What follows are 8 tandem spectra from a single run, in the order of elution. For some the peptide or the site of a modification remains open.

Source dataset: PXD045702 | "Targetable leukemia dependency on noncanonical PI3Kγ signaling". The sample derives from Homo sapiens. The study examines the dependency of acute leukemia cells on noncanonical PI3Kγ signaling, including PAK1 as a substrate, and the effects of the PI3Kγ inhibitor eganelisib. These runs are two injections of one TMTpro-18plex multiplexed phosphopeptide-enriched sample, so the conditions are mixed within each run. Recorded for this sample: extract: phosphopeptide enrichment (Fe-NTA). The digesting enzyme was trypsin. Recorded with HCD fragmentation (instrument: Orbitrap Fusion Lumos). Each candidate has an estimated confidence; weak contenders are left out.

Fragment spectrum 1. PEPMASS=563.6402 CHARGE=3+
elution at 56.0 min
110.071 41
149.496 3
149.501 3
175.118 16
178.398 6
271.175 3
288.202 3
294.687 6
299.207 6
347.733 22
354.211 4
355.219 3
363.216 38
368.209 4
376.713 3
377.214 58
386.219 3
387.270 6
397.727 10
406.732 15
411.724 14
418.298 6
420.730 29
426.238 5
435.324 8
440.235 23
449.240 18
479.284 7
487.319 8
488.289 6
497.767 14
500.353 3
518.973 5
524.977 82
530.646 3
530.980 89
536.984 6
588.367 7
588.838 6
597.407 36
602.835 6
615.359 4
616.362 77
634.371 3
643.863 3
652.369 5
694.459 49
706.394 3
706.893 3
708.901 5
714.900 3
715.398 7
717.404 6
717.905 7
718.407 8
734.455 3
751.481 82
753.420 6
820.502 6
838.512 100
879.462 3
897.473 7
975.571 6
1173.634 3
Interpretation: (tmtpro)-LS(ph)EHSGPPIVIR - confident, 99%
Formula: C66[13C]7H123N18[15N]2O23P
Precursor mass error: +0.3 ppm
Taxon: Homo sapiens
Annotated peaks:
110.071 41 (Imm-H)
149.496 3 (?)
149.501 3 (?)
175.118 16 (y_1+)
178.398 6 (?)
271.175 3 (y_2-NH3+)
288.202 3 (y_2+)
294.687 6 (?)
299.207 6 (y_5++)
347.733 22 (y_6++)
354.211 4 (?)
355.219 3 (?)
363.216 38 (?)
368.209 4 (?)
376.713 3 (?)
377.214 58 (b_4-H3PO4++)
386.219 3 (?)
387.270 6 (y_3+)
397.727 10 (?)
406.732 15 (?)
411.724 14 (?)
418.298 6 (b_1+)
420.730 29 (b_5-H3PO4++)
426.238 5 (?)
435.324 8 (?)
440.235 23 (?)
449.240 18 (b_6-H3PO4++)
479.284 7 (y_9-H2O++)
487.319 8 (b_2-H3PO4+)
488.289 6 (y_9++)
497.767 14 (b_7-H3PO4++)
500.353 3 (y_4+)
518.973 5 (?)
524.977 82 (?)
530.646 3 (?)
530.980 89 (precursor-H3PO4+++)
536.984 6 (?)
588.367 7 (?)
588.838 6 (?)
597.407 36 (y_5+)
602.835 6 (b_9-H3PO4++)
615.359 4 (?)
616.362 77 (b_3-H3PO4+)
634.371 3 (?)
643.863 3 (?)
652.369 5 (b_10-H3PO4++)
694.459 49 (y_6+)
706.394 3 (?)
706.893 3 (?)
708.901 5 (?)
714.900 3 (?)
715.398 7 (?)
717.404 6 (?)
717.905 7 (?)
718.407 8 (?)
734.455 3 (y_7-NH3+)
751.481 82 (y_7+)
753.420 6 (b_4-H3PO4+)
820.502 6 (y_8-H2O+)
838.512 100 (y_8+)
879.462 3 (?)
897.473 7 (b_6-H3PO4+)
975.571 6 (y_9+)
1173.634 3 (y_11-H3PO4+)

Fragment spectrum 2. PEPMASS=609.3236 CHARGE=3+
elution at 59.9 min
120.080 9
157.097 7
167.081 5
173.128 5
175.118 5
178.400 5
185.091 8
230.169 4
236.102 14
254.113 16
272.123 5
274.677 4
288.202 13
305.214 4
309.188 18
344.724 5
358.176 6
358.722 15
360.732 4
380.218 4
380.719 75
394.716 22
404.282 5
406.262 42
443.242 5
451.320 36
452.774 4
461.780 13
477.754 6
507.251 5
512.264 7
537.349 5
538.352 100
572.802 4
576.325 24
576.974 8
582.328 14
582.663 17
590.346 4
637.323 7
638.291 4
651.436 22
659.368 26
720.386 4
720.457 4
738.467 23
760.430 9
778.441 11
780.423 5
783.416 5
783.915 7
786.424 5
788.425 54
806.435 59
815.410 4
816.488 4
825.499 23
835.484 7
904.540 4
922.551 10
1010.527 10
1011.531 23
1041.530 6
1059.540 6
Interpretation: (tmtpro)-TPSS(ph)FPSSLSK(tmtpro) - probable, 95%
Formula: C66[13C]14H131N14[15N]4O27P
Precursor mass error: -1.6 ppm
Annotated peaks:
120.080 9 (Imm-F)
157.097 7 (PS-CO internal)
167.081 5 (PS-H2O internal)
173.128 5 (?)
175.118 5 (?)
178.400 5 (?)
185.091 8 (PS internal)
230.169 4 (?)
236.102 14 (?)
254.113 16 (PSS-H2O internal)
272.123 5 (PSS internal)
274.677 4 (?)
288.202 13 (?)
305.214 4 (whole tag)
309.188 18 (?)
344.724 5 (?)
358.176 6 (?)
358.722 15 (?)
360.732 4 (y_4-H2O++)
380.218 4 (?)
380.719 75 (?)
394.716 22 (?)
404.282 5 (?)
406.262 42 (b_1+)
443.242 5 (?)
451.320 36 (y_1+)
452.774 4 (y_6-H2O++)
461.780 13 (y_6++)
477.754 6 (?)
507.251 5 (?)
512.264 7 (?)
537.349 5 (?)
538.352 100 (y_2+)
572.802 4 (?)
576.325 24 (?)
576.974 8 (?)
582.328 14 (?)
582.663 17 (?)
590.346 4 (b_3+)
637.323 7 (?)
638.291 4 (?)
651.436 22 (y_3+)
659.368 26 (b_4-H3PO4+)
720.386 4 (?)
720.457 4 (y_4-H2O+)
738.467 23 (y_4+)
760.430 9 (?)
778.441 11 (?)
780.423 5 (?)
783.416 5 (?)
783.915 7 (?)
786.424 5 (?)
788.425 54 (?)
806.435 59 (b_5-H3PO4+)
815.410 4 (?)
816.488 4 (?)
825.499 23 (y_5+)
835.484 7 (?)
904.540 4 (y_6-H2O+)
922.551 10 (y_6+)
1010.527 10 (?)
1011.531 23 (?)
1041.530 6 (?)
1059.540 6 (?)

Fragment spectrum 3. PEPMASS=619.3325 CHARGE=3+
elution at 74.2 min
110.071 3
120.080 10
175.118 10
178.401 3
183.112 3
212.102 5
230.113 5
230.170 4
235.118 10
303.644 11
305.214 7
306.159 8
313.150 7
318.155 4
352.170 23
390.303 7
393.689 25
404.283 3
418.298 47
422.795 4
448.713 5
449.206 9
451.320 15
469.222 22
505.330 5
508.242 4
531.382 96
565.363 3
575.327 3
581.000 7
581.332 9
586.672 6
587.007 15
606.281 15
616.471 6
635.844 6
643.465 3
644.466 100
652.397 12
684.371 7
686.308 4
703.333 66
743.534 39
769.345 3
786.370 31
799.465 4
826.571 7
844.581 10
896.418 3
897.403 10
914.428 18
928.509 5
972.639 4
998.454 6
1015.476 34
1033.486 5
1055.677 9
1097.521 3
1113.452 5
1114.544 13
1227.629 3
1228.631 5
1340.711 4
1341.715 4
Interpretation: (tmtpro)-ILIVTQT(ph)PHYMR - confident, 99%
Formula: C75[13C]7H136N19[15N]2O23PS
Precursor mass error: +0.3 ppm
Taxon: Homo sapiens
Annotated peaks:
110.071 3 (Imm-H)
120.080 10 (?)
175.118 10 (y_1+)
178.401 3 (?)
183.112 3 (?)
212.102 5 (TQ-H2O internal)
230.113 5 (TQ internal)
230.170 4 (?)
235.118 10 (PH internal)
303.644 11 (y_4++)
305.214 7 (whole tag)
306.159 8 (y_2+)
313.150 7 (?)
318.155 4 (?)
352.170 23 (y_5++)
390.303 7 (a_1+)
393.689 25 (y_6-H3PO4++)
404.283 3 (?)
418.298 47 (b_1+)
422.795 4 (?)
448.713 5 (?)
449.206 9 (?)
451.320 15 (?)
469.222 22 (y_3+)
505.330 5 (?)
508.242 4 (y_8-H3PO4++)
531.382 96 (b_2+)
565.363 3 (?)
575.327 3 (?)
581.000 7 (?)
581.332 9 (?)
586.672 6 (precursor-H3PO4+++)
587.007 15 (?)
606.281 15 (y_4+)
616.471 6 (a_3+)
635.844 6 (?)
643.465 3 (?)
644.466 100 (b_3+)
652.397 12 (?)
684.371 7 (?)
686.308 4 (y_5-NH3+)
703.333 66 (y_5+)
743.534 39 (b_4+)
769.345 3 (?)
786.370 31 (y_6-H3PO4+)
799.465 4 (?)
826.571 7 (b_5-H2O+)
844.581 10 (b_5+)
896.418 3 (?)
897.403 10 (?)
914.428 18 (y_7-H3PO4+)
928.509 5 (?)
972.639 4 (b_6+)
998.454 6 (?)
1015.476 34 (y_8-H3PO4+)
1033.486 5 (?)
1055.677 9 (b_7-H3PO4+)
1097.521 3 (?)
1113.452 5 (y_8+)
1114.544 13 (y_9-H3PO4+)
1227.629 3 (y_10-H3PO4+)
1228.631 5 (y_10-H3PO4+ isotope)
1340.711 4 (y_11-H3PO4+)
1341.715 4 (y_11-H3PO4+ isotope)

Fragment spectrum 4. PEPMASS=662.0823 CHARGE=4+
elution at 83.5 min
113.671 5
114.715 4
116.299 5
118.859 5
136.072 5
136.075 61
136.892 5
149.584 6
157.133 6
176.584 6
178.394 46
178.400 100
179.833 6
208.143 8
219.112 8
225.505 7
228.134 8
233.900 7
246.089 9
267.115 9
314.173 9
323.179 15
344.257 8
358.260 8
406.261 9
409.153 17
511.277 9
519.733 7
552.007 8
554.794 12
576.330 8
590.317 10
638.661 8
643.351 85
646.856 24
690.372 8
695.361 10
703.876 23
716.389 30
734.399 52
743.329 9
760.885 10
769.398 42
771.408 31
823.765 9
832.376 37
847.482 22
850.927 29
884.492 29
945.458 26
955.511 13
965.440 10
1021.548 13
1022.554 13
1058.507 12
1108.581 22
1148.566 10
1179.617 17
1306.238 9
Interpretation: (tmtpro)-TT(ph)SSAIYMNLASHIQPGTVNR - possible, 55%; (tmtpro)-TTS(ph)SAIYMNLASHIQPGTVNR - unlikely, 30%; (tmtpro)-TTSS(ph)AIYMNLASHIQPGTVNR - unlikely, 10%
Taxon: Homo sapiens
Annotated peaks (first sequence):
113.671 5 (?)
114.715 4 (?)
116.299 5 (?)
118.859 5 (?)
136.072 5 (?)
136.075 61 (Imm-Y)
136.892 5 (?)
149.584 6 (?)
157.133 6 (?)
176.584 6 (?)
178.394 46 (?)
178.400 100 (?)
179.833 6 (?)
208.143 8 (?)
219.112 8 (?)
225.505 7 (?)
228.134 8 (NL internal)
233.900 7 (?)
246.089 9 (MN internal)
267.115 9 (?)
314.173 9 (?)
323.179 15 (?)
344.257 8 (?)
358.260 8 (?)
406.261 9 (b_1+)
409.153 17 (YMN internal)
511.277 9 (y_9++)
519.733 7 (?)
552.007 8 (?)
554.794 12 (y_10++)
576.330 8 (b_3-H3PO4+)
590.317 10 (y_11++)
638.661 8 (?)
643.351 85 (y_6+)
646.856 24 (y_12++)
690.372 8 (?)
695.361 10 (y_13-NH3++)
703.876 23 (y_13++)
716.389 30 (?)
734.399 52 (b_5-H3PO4+)
743.329 9 (b_4-H2O+)
760.885 10 (y_14-NH3++)
769.398 42 (y_14++)
771.408 31 (y_7+)
823.765 9 (?)
832.376 37 (b_5+)
847.482 22 (b_6-H3PO4+)
850.927 29 (y_15++)
884.492 29 (y_8+)
945.458 26 (b_6+)
955.511 13 (?)
965.440 10 (?)
1021.548 13 (y_9+)
1022.554 13 (y_9+ isotope)
1058.507 12 (?)
1108.581 22 (y_10+)
1148.566 10 (?)
1179.617 17 (y_11+)
1306.238 9 (?)

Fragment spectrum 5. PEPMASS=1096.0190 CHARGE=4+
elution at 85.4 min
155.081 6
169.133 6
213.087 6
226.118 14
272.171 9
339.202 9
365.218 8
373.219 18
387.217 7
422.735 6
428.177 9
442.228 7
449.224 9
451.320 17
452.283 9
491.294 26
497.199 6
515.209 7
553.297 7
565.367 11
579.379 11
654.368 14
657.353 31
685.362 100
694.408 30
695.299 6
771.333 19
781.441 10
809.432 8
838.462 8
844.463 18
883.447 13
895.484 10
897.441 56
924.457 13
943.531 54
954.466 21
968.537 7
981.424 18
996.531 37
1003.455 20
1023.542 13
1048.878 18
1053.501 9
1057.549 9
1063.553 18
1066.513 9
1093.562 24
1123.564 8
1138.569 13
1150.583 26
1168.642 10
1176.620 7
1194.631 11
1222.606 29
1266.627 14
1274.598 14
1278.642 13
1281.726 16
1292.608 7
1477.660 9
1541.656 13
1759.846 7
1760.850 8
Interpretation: (tmtpro)-GPES(ph)PELPTPSENSMPPGLSTPTASQEGAGPVPDPSQPTR - probable, 90%
Formula: C177[13C]7H292N47[15N]2O70PS
Precursor mass error: +0.9 ppm
Taxon: Homo sapiens
Annotated peaks:
155.081 6 (PG internal)
169.133 6 (?)
213.087 6 (PD internal)
226.118 14 (QP internal)
272.171 9 (?)
339.202 9 (?)
365.218 8 (PPGL internal)
373.219 18 (y_3+)
387.217 7 (?)
422.735 6 (?)
428.177 9 (PSEN internal)
442.228 7 (?)
449.224 9 (y_8++)
451.320 17 (?)
452.283 9 (?)
491.294 26 (?)
497.199 6 (?)
515.209 7 (PSENS internal)
553.297 7 (PPGLST internal)
565.367 11 (?)
579.379 11 (?)
654.368 14 (?)
657.353 31 (b_4-H3PO4+)
685.362 100 (y_6+)
694.408 30 (?)
695.299 6 (?)
771.333 19 (?)
781.441 10 (?)
809.432 8 (?)
838.462 8 (?)
844.463 18 (?)
883.447 13 (b_6-H3PO4+)
895.484 10 (?)
897.441 56 (y_8+)
924.457 13 (?)
943.531 54 (?)
954.466 21 (?)
968.537 7 (?)
981.424 18 (b_6+)
996.531 37 (b_7-H3PO4+)
1003.455 20 (?)
1023.542 13 (?)
1048.878 18 (?)
1053.501 9 (?)
1057.549 9 (?)
1063.553 18 (?)
1066.513 9 (?)
1093.562 24 (y_10+)
1123.564 8 (?)
1138.569 13 (?)
1150.583 26 (y_11+)
1168.642 10 (?)
1176.620 7 (?)
1194.631 11 (b_9-H3PO4+)
1222.606 29 (y_25++)
1266.627 14 (?)
1274.598 14 (b_9-H2O+)
1278.642 13 (y_13+)
1281.726 16 (?)
1292.608 7 (b_9+)
1477.660 9 (?)
1541.656 13 (?)
1759.846 7 (?)
1760.850 8 (?)

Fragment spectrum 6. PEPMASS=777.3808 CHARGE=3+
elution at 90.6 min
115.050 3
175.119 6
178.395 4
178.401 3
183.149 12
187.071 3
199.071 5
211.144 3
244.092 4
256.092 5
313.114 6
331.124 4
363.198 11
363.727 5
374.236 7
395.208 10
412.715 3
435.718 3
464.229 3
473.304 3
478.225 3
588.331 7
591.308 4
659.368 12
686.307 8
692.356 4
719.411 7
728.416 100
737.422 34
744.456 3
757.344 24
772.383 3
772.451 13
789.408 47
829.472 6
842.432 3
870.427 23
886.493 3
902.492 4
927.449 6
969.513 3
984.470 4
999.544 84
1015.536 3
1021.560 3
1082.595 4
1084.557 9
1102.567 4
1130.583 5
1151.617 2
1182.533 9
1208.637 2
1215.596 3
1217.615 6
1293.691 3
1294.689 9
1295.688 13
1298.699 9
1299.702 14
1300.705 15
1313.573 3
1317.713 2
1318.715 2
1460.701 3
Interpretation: (tmtpro)-S(ph)VDAIGGESMPIPTIDTSR - confident, 99%
Formula: C89[13C]7H162N23[15N]2O37PS
Precursor mass error: +0.4 ppm
Taxon: Homo sapiens
Annotated peaks:
115.050 3 (GG internal)
175.119 6 (y_1+)
178.395 4 (?)
178.401 3 (?)
183.149 12 (PI-CO internal)
187.071 3 (DA internal)
199.071 5 (?)
211.144 3 (PI internal)
244.092 4 (GGE internal)
256.092 5 (?)
313.114 6 (?)
331.124 4 (GGES internal)
363.198 11 (y_3+)
363.727 5 (?)
374.236 7 (?)
395.208 10 (y_7++)
412.715 3 (?)
435.718 3 (?)
464.229 3 (?)
473.304 3 (b_2-H3PO4+)
478.225 3 (y_4+)
588.331 7 (b_3-H3PO4+)
591.308 4 (y_5+)
659.368 12 (b_4-H3PO4+)
686.307 8 (b_3+)
692.356 4 (y_6+)
719.411 7 (?)
728.416 100 (?)
737.422 34 (?)
744.456 3 (?)
757.344 24 (b_4+)
772.383 3 (y_7-NH3+)
772.451 13 (b_5-H3PO4+)
789.408 47 (y_7+)
829.472 6 (b_6-H3PO4+)
842.432 3 (a_5+)
870.427 23 (b_5+)
886.493 3 (b_7-H3PO4+)
902.492 4 (y_8+)
927.449 6 (b_6+)
969.513 3 (?)
984.470 4 (b_7+)
999.544 84 (y_9+)
1015.536 3 (b_8-H3PO4+)
1021.560 3 (?)
1082.595 4 (?)
1084.557 9 (?)
1102.567 4 (b_9-H3PO4+)
1130.583 5 (y_10+)
1151.617 2 (?)
1182.533 9 (b_9-H2O+)
1208.637 2 (?)
1215.596 3 (?)
1217.615 6 (y_11+)
1293.691 3 (?)
1294.689 9 (?)
1295.688 13 (?)
1298.699 9 (?)
1299.702 14 (?)
1300.705 15 (?)
1313.573 3 (b_10-H2O+)
1317.713 2 (?)
1318.715 2 (?)
1460.701 3 (y_14+)

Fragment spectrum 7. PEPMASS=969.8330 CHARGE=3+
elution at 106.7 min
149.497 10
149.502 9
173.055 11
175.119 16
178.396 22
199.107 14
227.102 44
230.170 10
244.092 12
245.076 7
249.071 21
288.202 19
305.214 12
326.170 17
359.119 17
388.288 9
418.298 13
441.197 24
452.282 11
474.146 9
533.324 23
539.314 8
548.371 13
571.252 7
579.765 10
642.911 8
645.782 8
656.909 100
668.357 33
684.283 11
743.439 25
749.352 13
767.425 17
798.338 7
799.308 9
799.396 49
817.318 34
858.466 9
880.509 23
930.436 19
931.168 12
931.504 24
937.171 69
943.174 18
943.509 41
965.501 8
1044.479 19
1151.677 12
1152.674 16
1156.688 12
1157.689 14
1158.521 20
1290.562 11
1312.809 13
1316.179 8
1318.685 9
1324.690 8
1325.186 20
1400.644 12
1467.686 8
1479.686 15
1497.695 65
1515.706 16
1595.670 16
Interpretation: (tmtpro)-LDSFIK(tmtpro)PPEC(cam)SS(ph)DVNLELR - possible, 50%; (tmtpro)-LDSFIK(tmtpro)PPEC(cam)S(ph)SDVNLELR - possible, 50%
Taxon: Homo sapiens
Annotated peaks (first sequence):
149.497 10 (?)
149.502 9 (?)
173.055 11 (?)
175.119 16 (y_1+)
178.396 22 (?)
199.107 14 (?)
227.102 44 (?)
230.170 10 (?)
244.092 12 (?)
245.076 7 (?)
249.071 21 (?)
288.202 19 (y_2+)
305.214 12 (whole tag)
326.170 17 (?)
359.119 17 (?)
388.288 9 (?)
418.298 13 (b_1+)
441.197 24 (?)
452.282 11 (?)
474.146 9 (?)
533.324 23 (b_2+)
539.314 8 (?)
548.371 13 (?)
571.252 7 (?)
579.765 10 (?)
642.911 8 (?)
645.782 8 (?)
656.909 100 (b_6++)
668.357 33 (?)
684.283 11 (?)
743.439 25 (y_6+)
749.352 13 (y_13-H3PO4++)
767.425 17 (b_4+)
798.338 7 (y_13++)
799.308 9 (?)
799.396 49 (?)
817.318 34 (?)
858.466 9 (y_7+)
880.509 23 (b_5+)
930.436 19 (?)
931.168 12 (?)
931.504 24 (?)
937.171 69 (precursor-H3PO4+++)
943.174 18 (?)
943.509 41 (?)
965.501 8 (y_14-H3PO4++)
1044.479 19 (?)
1151.677 12 (?)
1152.674 16 (?)
1156.688 12 (?)
1157.689 14 (?)
1158.521 20 (?)
1290.562 11 (?)
1312.809 13 (b_6+)
1316.179 8 (?)
1318.685 9 (?)
1324.690 8 (?)
1325.186 20 (?)
1400.644 12 (y_12-H3PO4+)
1467.686 8 (?)
1479.686 15 (?)
1497.695 65 (y_13-H3PO4+)
1515.706 16 (?)
1595.670 16 (y_13+)

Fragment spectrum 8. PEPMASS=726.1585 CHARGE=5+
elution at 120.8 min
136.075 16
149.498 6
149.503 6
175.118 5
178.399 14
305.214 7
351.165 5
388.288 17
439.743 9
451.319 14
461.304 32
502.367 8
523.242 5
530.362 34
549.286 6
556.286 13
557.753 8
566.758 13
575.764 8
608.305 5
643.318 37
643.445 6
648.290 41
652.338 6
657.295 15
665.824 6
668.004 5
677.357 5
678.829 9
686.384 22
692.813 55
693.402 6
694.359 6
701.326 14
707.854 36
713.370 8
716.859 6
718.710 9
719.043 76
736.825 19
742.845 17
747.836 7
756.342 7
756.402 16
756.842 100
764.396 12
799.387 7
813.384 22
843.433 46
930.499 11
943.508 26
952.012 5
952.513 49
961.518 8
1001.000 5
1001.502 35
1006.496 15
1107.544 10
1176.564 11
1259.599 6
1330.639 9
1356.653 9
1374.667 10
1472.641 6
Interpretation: (tmtpro)-S(ph)RNSFSSYAQLPK(tmtpro)PTS(ph)TYSLSSFFR - possible, 55%; (tmtpro)-SRNS(ph)FSSYAQLPK(tmtpro)PTS(ph)TYSLSSFFR - unlikely, 30%
Taxon: Homo sapiens
Annotated peaks (first sequence):
136.075 16 (Imm-Y)
149.498 6 (?)
149.503 6 (?)
175.118 5 (y_1+)
178.399 14 (?)
305.214 7 (whole tag)
351.165 5 (?)
388.288 17 (?)
439.743 9 (b_5-H3PO4++)
451.319 14 (?)
461.304 32 (?)
502.367 8 (PK(tmtpro)-CO internal)
523.242 5 (b_6-H2O++)
530.362 34 (PK(tmtpro) internal)
549.286 6 (?)
556.286 13 (y_4+)
557.753 8 (?)
566.758 13 (b_7-H2O++)
575.764 8 (b_7++)
608.305 5 (b_8-H3PO4++)
643.318 37 (y_5+)
643.445 6 (LPK(tmtpro) internal)
648.290 41 (b_8-H2O++)
652.338 6 (?)
657.295 15 (b_8++)
665.824 6 (?)
668.004 5 (y_14+++)
677.357 5 (?)
678.829 9 (?)
686.384 22 (?)
692.813 55 (b_9++)
693.402 6 (?)
694.359 6 (?)
701.326 14 (?)
707.854 36 (b_10-H3PO4++)
713.370 8 (?)
716.859 6 (?)
718.710 9 (?)
719.043 76 (b_13+++)
736.825 19 (y_12++)
742.845 17 (?)
747.836 7 (b_10-H2O++)
756.342 7 (?)
756.402 16 (y_6+)
756.842 100 (b_10++)
764.396 12 (b_11-H3PO4++)
799.387 7 (?)
813.384 22 (b_11++)
843.433 46 (y_7+)
930.499 11 (?)
943.508 26 (?)
952.012 5 (?)
952.513 49 (y_14-H3PO4++)
961.518 8 (?)
1001.000 5 (?)
1001.502 35 (y_14++)
1006.496 15 (y_8+)
1107.544 10 (y_9+)
1176.564 11 (y_10-H3PO4+)
1259.599 6 (?)
1330.639 9 (?)
1356.653 9 (?)
1374.667 10 (y_12-H3PO4+)
1472.641 6 (y_12+)